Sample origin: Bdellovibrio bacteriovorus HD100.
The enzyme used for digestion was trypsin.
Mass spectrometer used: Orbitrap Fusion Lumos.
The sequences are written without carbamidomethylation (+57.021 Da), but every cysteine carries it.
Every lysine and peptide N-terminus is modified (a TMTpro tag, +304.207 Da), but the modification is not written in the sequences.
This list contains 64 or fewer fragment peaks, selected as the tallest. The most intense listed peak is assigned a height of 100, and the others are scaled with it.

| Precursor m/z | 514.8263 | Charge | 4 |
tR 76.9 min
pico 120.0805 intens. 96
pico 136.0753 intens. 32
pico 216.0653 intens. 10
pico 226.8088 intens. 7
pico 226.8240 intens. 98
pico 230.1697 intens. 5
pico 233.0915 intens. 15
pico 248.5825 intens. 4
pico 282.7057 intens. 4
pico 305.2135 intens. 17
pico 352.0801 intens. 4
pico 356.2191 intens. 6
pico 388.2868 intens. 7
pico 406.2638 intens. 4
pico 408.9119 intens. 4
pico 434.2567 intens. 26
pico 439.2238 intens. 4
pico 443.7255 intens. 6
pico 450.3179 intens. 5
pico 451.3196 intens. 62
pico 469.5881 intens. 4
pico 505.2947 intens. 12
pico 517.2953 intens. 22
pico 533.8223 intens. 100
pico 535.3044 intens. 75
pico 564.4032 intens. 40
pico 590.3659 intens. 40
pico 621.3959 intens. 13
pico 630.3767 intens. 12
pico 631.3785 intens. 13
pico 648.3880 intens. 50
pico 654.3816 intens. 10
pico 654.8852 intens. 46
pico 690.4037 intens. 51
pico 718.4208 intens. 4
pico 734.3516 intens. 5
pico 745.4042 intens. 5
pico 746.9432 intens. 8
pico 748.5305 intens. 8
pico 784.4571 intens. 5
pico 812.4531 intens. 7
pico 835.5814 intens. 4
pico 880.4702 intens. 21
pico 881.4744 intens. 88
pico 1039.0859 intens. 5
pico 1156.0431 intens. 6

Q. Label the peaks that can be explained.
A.
| m/z | ion |
|---|---|
| 533.8223 | b4(2+) |
| 451.3196 | y1 |
| 690.4037 | b7(2+) |
| 654.8852 | b6(2+) |
| 590.3659 | b5(2+) |
| 564.4032 | y2 |
| 434.2567 | b1 |
| 305.2135 | whole tag |
| 505.2947 | b2 |
| 746.9432 | b8(2+) |
| 748.5305 | y4 |
| 282.7057 | y2(2+) |
| 406.2638 | a1 |

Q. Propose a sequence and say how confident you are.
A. EAEKIEAILK (confidence 99%)